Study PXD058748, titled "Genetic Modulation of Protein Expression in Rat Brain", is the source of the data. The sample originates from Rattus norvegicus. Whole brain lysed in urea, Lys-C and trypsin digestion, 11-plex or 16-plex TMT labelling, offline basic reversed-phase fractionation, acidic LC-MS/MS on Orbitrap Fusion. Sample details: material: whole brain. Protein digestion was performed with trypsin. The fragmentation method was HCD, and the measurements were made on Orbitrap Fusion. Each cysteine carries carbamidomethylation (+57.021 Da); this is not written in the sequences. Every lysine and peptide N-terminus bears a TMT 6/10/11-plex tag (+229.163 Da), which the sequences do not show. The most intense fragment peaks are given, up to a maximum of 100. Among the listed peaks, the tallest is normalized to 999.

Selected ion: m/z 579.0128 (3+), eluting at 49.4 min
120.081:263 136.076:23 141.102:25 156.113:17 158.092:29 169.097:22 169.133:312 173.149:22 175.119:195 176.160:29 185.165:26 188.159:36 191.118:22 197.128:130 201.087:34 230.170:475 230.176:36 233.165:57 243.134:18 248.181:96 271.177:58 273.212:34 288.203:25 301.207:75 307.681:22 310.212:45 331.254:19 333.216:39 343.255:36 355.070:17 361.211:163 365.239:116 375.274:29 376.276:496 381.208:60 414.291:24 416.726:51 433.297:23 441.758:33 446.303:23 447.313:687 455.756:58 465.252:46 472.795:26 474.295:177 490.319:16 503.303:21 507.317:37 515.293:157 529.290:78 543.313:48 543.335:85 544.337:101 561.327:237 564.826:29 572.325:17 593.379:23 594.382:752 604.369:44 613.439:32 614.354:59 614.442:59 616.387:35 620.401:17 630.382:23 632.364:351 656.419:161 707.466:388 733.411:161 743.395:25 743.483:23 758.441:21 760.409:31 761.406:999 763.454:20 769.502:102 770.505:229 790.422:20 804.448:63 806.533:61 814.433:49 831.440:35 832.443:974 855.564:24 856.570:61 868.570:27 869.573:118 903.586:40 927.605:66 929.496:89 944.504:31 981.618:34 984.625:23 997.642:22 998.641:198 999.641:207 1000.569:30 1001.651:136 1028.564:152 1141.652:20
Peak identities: y1 at 376.276, y2 at 447.313, y3 at 594.382, y4 at 707.466, y5 at 806.533, y6 at 903.586, b1 at 361.211, b2 at 474.295, b3 at 561.327, b4 at 632.364, b5 at 761.406, b6 at 832.443, b7 at 929.496, b8 at 1028.564, b9 at 1141.652, y8-H2O^2+ at 543.335, b3-H2O at 543.313, b4-H2O at 614.354, b5-H2O at 743.395, b6-H2O at 814.433, a1 at 333.216, a2 at 446.303, a4 at 604.369, a5 at 733.411, a6 at 804.448, a8 at 1000.569, internal-AP-CO at 141.102, internal-AP at 169.097, internal-PV-CO at 169.133, internal-PV at 197.128, internal-AE at 201.087, internal-PVL at 310.212, imm F at 120.081, cleaved tag at 230.170
Call: MISAEAPVLFAK
Assignment confidence: high
Could also be: none
Modifications: only the fixed ones; Monoisotopic mass: 1734.0156 Da; Precursor error: +0.6 ppm; Intensity explained: 68%; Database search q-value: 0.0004; Source protein: Nuclear transcription factor Y subunit gamma (Nfyc, Q62725); Residues the ladder does not order: none